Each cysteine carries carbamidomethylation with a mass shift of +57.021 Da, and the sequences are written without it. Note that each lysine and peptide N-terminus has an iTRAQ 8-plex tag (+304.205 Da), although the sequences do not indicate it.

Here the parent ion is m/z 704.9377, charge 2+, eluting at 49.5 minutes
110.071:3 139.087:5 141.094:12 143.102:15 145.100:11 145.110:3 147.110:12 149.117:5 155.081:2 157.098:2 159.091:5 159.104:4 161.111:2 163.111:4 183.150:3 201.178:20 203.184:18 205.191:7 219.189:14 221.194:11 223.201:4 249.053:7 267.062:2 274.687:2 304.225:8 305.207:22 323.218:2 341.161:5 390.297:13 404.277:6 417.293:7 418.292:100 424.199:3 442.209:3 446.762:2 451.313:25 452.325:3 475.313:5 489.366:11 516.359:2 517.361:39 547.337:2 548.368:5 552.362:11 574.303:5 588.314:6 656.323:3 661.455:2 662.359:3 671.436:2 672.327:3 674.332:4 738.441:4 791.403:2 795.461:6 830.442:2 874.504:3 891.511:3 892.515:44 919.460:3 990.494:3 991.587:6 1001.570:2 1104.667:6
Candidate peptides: {"LVPGWTK": "99%"}
Mods: only the fixed ones | Monoisotopic mass: 1407.8699 Da | Error: -6.5 ppm | Explained intensity: 50% | Bond coverage: 6 of 6 | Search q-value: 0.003 | Observed mass: 1407.861 Da | Residues the ladder does not order: none
Ion assignments: 155.081: int. PG, 159.091: imm W, 341.161: int. PGW, 390.297: a1, 418.292: b1, 442.209: int. PGWT, 446.762: y5^2, 451.313: y1, 489.366: a2, 517.361: b2, 552.362: y2, 671.436: b4, 738.441: y3, 795.461: y4, 874.504: y5-18, 892.515: y5, 991.587: y6

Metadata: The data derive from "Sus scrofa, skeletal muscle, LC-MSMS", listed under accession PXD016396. Species: Sus scrofa domesticus. Sample details: run type: fraction series; strain: Duroc x Landrace x Large White crossbred; material: longissimus dorsi skeletal muscle; multiplexed diets: control (1.31% lysine), lysine deficiency (0.83% lysine), lysine rescue, pooled reference; fraction: 8. Peptides were generated by digestion with trypsin. Instrument = Orbitrap Fusion; fragmentation = HCD.